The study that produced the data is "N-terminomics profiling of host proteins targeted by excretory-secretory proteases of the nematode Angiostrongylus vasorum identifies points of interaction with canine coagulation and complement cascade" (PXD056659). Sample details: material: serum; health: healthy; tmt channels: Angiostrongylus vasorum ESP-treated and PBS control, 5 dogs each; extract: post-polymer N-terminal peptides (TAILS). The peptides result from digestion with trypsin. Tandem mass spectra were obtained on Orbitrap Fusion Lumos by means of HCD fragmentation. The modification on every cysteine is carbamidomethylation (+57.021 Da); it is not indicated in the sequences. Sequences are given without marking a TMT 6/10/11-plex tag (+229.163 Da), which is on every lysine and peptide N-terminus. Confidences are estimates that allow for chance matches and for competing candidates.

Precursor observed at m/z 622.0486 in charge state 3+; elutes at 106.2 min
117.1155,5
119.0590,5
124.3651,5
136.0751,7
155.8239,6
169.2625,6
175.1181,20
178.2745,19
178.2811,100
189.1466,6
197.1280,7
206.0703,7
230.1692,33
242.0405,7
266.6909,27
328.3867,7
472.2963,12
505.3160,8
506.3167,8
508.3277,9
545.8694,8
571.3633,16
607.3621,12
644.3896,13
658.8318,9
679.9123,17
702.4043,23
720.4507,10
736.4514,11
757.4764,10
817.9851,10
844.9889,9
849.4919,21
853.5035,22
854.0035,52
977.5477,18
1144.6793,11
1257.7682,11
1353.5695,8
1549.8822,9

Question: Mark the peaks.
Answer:
* 230.1692 = tag ion
* 266.6909 = y2++
* 849.4919 = b5+
* 175.1181 = y1+
* 977.5477 = b6+
* 679.9123 = y9++
* 644.3896 = y3-NH3+
* 607.3621 = b3+
* 1144.6793 = y7+
* 1257.7682 = y8+
* 736.4514 = y10++
* 720.4507 = b4+
* 757.4764 = y4-NH3+
* 508.3277 = y6++
* 506.3167 = b2+
* 136.0751 = Imm-Y

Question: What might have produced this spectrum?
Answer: YLTIEQLLEKR (firm)

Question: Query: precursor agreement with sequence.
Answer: The calculated value is m/z 622.0485, and the resulting error is +0.2 ppm.